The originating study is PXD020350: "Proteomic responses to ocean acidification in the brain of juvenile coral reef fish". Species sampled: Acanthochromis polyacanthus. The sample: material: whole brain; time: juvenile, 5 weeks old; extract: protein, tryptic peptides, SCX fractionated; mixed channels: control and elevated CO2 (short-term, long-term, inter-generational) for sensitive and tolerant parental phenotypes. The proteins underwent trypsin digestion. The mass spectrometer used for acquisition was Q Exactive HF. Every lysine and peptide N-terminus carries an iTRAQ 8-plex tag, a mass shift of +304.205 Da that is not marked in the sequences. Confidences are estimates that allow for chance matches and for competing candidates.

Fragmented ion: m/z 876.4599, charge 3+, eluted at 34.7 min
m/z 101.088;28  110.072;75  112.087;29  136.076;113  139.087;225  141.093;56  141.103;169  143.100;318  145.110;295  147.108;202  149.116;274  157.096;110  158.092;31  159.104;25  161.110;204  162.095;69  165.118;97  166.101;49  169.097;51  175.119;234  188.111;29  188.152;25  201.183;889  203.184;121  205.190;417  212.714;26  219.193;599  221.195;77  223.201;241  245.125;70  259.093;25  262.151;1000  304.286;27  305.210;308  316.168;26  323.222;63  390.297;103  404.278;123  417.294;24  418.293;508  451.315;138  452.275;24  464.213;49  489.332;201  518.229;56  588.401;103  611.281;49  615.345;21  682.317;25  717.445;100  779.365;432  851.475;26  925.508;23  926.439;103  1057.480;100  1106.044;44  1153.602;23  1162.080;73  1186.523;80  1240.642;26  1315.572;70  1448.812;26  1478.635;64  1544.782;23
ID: IAVEKYEEMFPAFSDSR (99%)
Chemical formula: C105[13C]14H183N27[15N]2O35S | Calculated monoisotopic mass: 2626.3562 Da | Error: +0.6 ppm | Share of listed intensity explained: 39% | Stretches of unproven order: S14-D15
Assignments:
m/z 101.088;28(?)  110.072;75(?)  112.087;29(imm. R-NH3)  136.076;113(imm. Y)  139.087;225(?)  141.093;56(?)  141.103;169(?)  143.100;318(?)  145.110;295(?)  147.108;202(?)  149.116;274(?)  157.096;110(?)  158.092;31(y1-NH3)  159.104;25(?)  161.110;204(?)  162.095;69(?)  165.118;97(?)  166.101;49(?)  169.097;51(?)  175.119;234(y1)  188.111;29(?)  188.152;25(?)  201.183;889(?)  203.184;121(?)  205.190;417(?)  212.714;26(?)  219.193;599(?)  221.195;77(?)  223.201;241(?)  245.125;70(y2-NH3)  259.093;25(?)  262.151;1000(y2)  304.286;27(?)  305.210;308(?)  316.168;26(internal FPA)  323.222;63(?)  390.297;103(a1)  404.278;123(?)  417.294;24(?)  418.293;508(b1)  451.315;138(?)  452.275;24(?)  464.213;49(y4)  489.332;201(b2)  518.229;56(internal PAFSD)  588.401;103(b3)  611.281;49(y5)  615.345;21(?)  682.317;25(y6)  717.445;100(b4)  779.365;432(y7)  851.475;26(b9²⁺)  925.508;23(?)  926.439;103(y8)  1057.480;100(y9)  1106.044;44(?)  1153.602;23(?)  1162.080;73(?)  1186.523;80(y10)  1240.642;26(?)  1315.572;70(y11)  1448.812;26(?)  1478.635;64(y12)  1544.782;23(?)